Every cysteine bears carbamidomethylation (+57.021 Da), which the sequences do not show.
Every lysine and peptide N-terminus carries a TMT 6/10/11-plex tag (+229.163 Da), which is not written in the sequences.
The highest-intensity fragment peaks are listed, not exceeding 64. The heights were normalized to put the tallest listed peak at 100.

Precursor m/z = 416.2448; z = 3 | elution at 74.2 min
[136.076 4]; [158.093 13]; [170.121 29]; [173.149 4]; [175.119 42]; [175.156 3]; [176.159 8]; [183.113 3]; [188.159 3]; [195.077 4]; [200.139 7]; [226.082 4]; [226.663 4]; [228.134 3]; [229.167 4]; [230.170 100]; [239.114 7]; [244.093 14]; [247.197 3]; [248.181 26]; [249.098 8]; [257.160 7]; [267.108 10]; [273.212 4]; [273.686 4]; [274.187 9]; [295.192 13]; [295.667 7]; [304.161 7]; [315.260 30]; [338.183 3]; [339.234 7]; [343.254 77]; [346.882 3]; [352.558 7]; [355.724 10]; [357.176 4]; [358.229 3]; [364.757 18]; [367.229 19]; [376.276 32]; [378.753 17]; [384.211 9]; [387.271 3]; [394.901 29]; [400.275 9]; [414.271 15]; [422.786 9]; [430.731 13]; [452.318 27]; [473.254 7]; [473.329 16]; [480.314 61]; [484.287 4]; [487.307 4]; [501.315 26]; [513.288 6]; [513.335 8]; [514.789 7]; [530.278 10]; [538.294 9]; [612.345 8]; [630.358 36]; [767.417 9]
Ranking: {"LHHENIVR": "near certain, 99%"}
Mods: only the fixed ones
Calculated monoisotopic mass: 1245.7145 Da
Precursor error: -1.5 ppm
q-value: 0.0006
Neutral mass: 1245.713 Da
Order not fixed by the main ion series: none
Fragment annotation: y1-NH3 158.093; y1 175.119; internal-NI-CO 200.139; internal-EN-H2O 226.082; internal-NI 228.134; whole tag 230.170; internal-HE-CO 239.114; internal-EN 244.093; internal-HE-H2O 249.098; y2-NH3 257.160; internal-HE 267.108; y2 274.187; a1 315.260; b1 343.254; internal-ENI 357.176; y6++ 384.211; y3 387.271; b5++ 430.731; a2 452.318; b2 480.314; y4-NH3 484.287; y4 501.315; y5-H2O 612.345; y5 630.358; y6 767.417

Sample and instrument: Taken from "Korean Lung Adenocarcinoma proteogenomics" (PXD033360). Species of origin: Homo sapiens. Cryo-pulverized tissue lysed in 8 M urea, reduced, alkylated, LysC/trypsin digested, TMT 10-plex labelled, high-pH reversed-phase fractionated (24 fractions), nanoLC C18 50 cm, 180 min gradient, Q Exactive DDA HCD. Experimental condition: material: lung tissue; clinical group: never-smoker lung adenocarcinoma without EGFR or ALK alteration; extract: tryptic peptides, high-pH reversed-phase fraction, global proteome; fraction: 15. The proteins had been digested by trypsin. Acquisition details: instrument Q Exactive, fragmentation HCD.